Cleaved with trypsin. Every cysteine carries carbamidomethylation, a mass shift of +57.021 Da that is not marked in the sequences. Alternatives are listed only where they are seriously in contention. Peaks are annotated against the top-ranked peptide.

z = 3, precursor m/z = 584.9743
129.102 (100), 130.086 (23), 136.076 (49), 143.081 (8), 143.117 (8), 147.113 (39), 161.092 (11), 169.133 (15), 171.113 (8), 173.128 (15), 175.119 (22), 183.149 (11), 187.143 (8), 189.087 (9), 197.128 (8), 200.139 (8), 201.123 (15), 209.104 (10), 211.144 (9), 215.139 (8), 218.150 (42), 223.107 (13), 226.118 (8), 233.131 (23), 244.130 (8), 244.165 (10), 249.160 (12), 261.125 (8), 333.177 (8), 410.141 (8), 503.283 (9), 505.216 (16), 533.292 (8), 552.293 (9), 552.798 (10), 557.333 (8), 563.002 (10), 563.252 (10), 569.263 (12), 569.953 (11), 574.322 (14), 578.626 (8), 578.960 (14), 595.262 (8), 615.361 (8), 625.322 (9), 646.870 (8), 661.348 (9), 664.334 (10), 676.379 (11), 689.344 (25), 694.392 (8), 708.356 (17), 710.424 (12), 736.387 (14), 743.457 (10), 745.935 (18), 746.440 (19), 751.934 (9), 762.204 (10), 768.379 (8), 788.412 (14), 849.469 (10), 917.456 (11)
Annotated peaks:
m/z 147.113: y1
m/z 218.150: y2
m/z 333.177: y3
m/z 503.283: y5
m/z 574.322: y6
m/z 689.344: y7
m/z 788.412: y8
m/z 917.456: y9
m/z 189.087: b2
m/z 708.356: b6
m/z 768.379: b14++
m/z 129.102: y1-H2O
m/z 130.086: y1-NH3
m/z 200.139: y2-H2O
m/z 201.123: y2-NH3
m/z 161.092: a2
m/z 136.076: Imm-Y
First choice: STDKYIKEVDAAVDAK
How sure: 99%
Next best: -
Formula: C76H125N19O28 | Calculated mass: 1751.8941 Da | Mass error: +3.9 ppm | Stretches of unproven order: S1-T2, D3-I6, A12-V13